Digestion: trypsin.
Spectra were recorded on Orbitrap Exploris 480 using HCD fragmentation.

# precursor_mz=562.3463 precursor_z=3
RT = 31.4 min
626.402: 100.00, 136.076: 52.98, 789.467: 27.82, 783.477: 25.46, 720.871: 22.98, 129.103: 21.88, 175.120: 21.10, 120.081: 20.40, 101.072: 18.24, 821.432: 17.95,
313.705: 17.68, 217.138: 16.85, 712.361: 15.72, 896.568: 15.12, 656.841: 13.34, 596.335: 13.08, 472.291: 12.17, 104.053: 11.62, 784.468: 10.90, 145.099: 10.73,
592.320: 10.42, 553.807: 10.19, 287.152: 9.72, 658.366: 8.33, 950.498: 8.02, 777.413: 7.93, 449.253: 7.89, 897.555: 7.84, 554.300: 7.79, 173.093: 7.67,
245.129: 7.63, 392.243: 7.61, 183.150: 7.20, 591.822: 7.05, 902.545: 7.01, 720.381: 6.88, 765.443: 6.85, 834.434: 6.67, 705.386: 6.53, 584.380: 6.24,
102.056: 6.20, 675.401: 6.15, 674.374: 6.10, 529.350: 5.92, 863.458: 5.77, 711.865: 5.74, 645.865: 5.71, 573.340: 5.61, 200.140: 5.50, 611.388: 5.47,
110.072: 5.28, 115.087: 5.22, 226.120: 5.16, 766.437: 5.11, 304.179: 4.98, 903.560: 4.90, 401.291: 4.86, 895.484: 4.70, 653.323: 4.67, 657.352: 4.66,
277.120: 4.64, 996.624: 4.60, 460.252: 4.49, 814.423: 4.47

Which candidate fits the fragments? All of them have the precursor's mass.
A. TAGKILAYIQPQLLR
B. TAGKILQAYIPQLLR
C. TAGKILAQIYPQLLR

TAGKILAQIYPQLLR, listed as C. In terms of matched b and y ions, the counts are 7 for A, 10 for B and 12 for C.

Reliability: near certain, 99%
Labelled peaks: 101.072 -> immonium Q, 136.076 -> immonium Y, 145.099 -> a2+, 173.093 -> b2+, 175.120 -> y1+, 226.120 -> internal PQ, 313.705 -> y5++, 392.243 -> b8++, 401.291 -> y3+, 529.350 -> y4+, 584.380 -> b6+, 626.402 -> y5+, 783.477 -> b8+, 789.467 -> y6+, 896.568 -> b9+, 902.545 -> y7+